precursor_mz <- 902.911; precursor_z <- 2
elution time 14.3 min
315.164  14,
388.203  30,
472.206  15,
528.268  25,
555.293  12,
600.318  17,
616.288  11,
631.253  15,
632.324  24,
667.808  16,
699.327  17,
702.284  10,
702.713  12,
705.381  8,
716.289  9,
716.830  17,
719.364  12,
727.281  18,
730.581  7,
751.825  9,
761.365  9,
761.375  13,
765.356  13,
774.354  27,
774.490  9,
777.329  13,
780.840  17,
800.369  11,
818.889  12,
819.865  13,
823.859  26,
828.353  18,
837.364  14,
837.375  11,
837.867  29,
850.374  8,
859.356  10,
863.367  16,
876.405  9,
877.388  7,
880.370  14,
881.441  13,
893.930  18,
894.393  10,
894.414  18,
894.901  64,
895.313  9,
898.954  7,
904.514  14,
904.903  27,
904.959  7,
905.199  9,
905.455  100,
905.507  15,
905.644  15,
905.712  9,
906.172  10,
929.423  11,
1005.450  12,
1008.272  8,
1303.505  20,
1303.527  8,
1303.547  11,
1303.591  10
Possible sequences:
1) GAEDVKEAEDEEEKNL (prob. 99%)
Molecular formula: C73H117N19O34
Monoisotopic mass: 1803.8010 Da
Matched intensity: 21%
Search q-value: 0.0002
Species: Mus musculus
Measured neutral mass: 1803.807 Da
Order not fixed by the main ion series: G1-E3, K6-A8, K14-N15
Ions assigned:
- y5+, 632.324
- y6+ +E, 761.365
- y7+ +D, 876.405
- y8+ +E, 1005.450
- y12++, 716.830
- y13++ +D, 774.354
- b5+, 472.206
- b8+ +KEA, 800.369
- b9+ +E, 929.423
- b13++, 716.289
- b15++ +KN, 837.364
- y7-NH3+, 859.356
- y13-H2O++, 765.356
- b15-H2O++, 828.353
- parent-NH3++, 894.393

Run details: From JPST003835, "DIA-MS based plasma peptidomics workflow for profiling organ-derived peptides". This one is from Mus musculus. Sample conditions: material: liver; extract: endogenous peptide extract. The peptides were measured without protease digestion. The instrument in this experiment was timsTOF HT.